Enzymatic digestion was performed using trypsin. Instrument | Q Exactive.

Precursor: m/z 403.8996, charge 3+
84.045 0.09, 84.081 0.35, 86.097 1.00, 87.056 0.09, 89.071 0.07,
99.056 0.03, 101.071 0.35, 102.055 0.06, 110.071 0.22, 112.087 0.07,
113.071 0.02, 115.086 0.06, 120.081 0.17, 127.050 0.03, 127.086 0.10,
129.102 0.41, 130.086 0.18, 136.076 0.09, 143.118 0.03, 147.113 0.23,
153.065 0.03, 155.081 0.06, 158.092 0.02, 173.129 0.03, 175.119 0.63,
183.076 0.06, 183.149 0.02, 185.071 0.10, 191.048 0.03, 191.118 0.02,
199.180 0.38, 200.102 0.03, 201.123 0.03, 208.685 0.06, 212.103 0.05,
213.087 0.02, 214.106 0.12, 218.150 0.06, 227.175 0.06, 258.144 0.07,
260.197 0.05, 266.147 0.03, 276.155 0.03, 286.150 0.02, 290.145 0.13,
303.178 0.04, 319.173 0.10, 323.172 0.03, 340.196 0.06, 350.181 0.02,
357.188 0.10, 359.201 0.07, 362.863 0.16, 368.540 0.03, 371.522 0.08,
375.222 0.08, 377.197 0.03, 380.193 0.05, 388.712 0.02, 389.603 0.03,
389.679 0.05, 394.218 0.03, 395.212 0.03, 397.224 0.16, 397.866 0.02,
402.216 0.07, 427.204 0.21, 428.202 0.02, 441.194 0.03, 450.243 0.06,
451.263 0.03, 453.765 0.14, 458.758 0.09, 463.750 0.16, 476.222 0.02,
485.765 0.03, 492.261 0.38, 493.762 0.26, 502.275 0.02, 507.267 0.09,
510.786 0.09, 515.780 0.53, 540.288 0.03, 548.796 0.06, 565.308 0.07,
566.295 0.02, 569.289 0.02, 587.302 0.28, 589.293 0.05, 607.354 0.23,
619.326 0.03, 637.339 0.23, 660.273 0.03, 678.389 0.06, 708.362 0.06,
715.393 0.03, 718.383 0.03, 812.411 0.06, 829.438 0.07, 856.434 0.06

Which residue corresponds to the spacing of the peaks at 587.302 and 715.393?
The observed gap, 128.091, agrees with the residue mass of lysine (K), 128.095.

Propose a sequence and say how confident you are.
1. LLGPNKPDVEK, 99%

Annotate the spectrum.
- y1, 147.113
- y2, 276.155
- y3, 375.222
- y5, 587.302
- y6, 715.393
- y7, 829.438
- y8++, 463.750
- y9++, 492.261
- y10++, 548.796
- b2, 227.175
- y1-H2O, 129.102
- y1-NH3, 130.086
- y2-H2O, 258.144
- y5-H2O, 569.289
- y7-NH3, 812.411
- y10-NH3++, 540.288
- a2, 199.180
- internal PNK, 340.196
- internal PDVE, 441.194
- immonium E-H2O, 84.045
- immonium K-NH3, 84.081
- immonium L/I, 86.097
- immonium N, 87.056
- immonium E, 102.055

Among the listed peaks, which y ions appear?
y1, y2, y3, y5, y6, y7, y8, y9 and y10.

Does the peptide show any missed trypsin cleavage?
No site was missed.